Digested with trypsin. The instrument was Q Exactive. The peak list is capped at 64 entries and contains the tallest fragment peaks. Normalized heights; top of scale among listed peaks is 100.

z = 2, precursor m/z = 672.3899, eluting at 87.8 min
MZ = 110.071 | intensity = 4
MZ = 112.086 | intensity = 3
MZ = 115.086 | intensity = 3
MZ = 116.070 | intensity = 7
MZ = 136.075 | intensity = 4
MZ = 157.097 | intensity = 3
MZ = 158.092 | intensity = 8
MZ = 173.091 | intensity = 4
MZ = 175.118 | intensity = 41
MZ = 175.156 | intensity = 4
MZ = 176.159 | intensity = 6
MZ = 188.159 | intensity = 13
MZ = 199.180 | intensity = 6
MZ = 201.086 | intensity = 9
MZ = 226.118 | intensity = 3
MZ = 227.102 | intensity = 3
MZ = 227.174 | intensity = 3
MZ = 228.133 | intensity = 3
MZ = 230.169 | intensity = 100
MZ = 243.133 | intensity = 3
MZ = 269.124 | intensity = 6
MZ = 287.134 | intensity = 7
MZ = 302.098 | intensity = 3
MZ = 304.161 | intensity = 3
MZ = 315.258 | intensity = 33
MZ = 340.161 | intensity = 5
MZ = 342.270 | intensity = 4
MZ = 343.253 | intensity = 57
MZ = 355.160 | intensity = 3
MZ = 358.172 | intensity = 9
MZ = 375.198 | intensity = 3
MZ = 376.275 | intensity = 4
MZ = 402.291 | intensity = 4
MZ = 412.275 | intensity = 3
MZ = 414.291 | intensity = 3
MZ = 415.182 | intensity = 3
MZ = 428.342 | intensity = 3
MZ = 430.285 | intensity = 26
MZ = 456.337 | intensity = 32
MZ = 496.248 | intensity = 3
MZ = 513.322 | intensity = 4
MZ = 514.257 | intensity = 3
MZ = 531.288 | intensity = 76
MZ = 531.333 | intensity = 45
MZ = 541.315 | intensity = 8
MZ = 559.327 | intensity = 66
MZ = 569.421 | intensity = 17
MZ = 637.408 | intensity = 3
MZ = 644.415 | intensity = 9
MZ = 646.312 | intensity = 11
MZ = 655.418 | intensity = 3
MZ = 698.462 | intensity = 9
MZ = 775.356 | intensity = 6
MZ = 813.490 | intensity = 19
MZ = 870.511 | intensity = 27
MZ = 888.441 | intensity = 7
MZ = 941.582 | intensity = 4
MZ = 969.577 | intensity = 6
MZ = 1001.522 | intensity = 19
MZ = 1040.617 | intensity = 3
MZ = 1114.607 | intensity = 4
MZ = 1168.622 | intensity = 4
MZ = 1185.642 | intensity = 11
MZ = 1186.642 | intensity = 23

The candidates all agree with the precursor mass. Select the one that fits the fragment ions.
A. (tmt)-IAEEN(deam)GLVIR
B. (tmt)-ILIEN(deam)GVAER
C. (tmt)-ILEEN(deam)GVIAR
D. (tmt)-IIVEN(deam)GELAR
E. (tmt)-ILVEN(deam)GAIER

B: (tmt)-ILIEN(deam)GVAER. Matched b and y ions by option: 4 for A, 16 for B, 5 for C, 5 for D and 7 for E.

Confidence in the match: 99%
Peak assignments: 175.12 (y1+), 304.16 (y2+), 375.20 (y3+), 531.29 (y5+), 646.31 (y6+), 775.36 (y7+), 888.44 (y8+), 1001.52 (y9+), 343.25 (b1+), 456.34 (b2+), 569.42 (b3+), 698.46 (b4+), 813.49 (b5+), 870.51 (b6+), 969.58 (b7+), 1040.62 (b8+), 158.09 (y1-NH3+), 287.13 (y2-NH3+), 358.17 (y3-NH3+), 514.26 (y5-NH3+), 315.26 (a1+), 428.34 (a2+), 941.58 (a7+), 157.10 (GV internal), 173.09 (AE-CO internal), 199.18 (LI-CO internal), 201.09 (AE internal), 227.17 (LI internal), 228.13 (GVA internal), 243.13 (IE internal), 302.10 (EN(deam)G internal), 415.18 (IEN(deam)G internal), 112.09 (imm(R-NH3)), 230.17 (cleaved tag)